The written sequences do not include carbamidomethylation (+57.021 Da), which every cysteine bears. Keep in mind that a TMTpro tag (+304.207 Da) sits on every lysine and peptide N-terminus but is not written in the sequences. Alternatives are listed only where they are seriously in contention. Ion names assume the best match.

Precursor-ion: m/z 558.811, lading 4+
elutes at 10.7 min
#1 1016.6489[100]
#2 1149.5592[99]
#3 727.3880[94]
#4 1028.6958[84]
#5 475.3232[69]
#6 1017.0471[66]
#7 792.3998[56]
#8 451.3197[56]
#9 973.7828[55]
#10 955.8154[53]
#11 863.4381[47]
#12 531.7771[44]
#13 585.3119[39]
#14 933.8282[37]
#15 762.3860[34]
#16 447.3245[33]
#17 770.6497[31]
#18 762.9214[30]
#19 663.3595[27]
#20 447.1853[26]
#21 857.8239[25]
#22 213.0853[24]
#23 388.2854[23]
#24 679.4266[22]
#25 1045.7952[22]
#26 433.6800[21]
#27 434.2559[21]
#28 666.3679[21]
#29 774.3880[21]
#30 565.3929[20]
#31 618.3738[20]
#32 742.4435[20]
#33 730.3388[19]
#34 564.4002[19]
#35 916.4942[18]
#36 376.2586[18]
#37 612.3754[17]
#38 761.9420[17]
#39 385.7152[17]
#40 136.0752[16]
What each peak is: 451.3197 [y1 +K], 564.4002 [y2 +L], 679.4266 [y3 +D], 663.3595 [b4], 792.3998 [b5 +E], 863.4381 [b6 +A], 774.3880 [b5-H2O], 136.0752 [imm(Y)]
Suggested sequence: AGTEEAIVYSDIDLK
P(correct): 0.99
PTMs: only the fixed ones
Elemental formula: C87[13C]14H164N18[15N]4O33
Theoretical neutral mass: 2231.2182 Da
Matched intensity: 18%
Cleavages seen: 6 of 14
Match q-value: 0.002
From protein: Omega-amidase NIT2 (NIT2, Q9NQR4)
Order not fixed by the main ion series: A1-E4, I7-I12

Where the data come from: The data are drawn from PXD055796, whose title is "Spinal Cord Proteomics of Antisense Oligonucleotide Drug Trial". The sample was obtained from Homo sapiens. Sample conditions: run type: fraction series; material: spinal cord tissue; extract: high-pH reversed-phase peptide fraction; fraction: 60. Cleaved with trypsin. Acquired on Orbitrap Astral with HCD.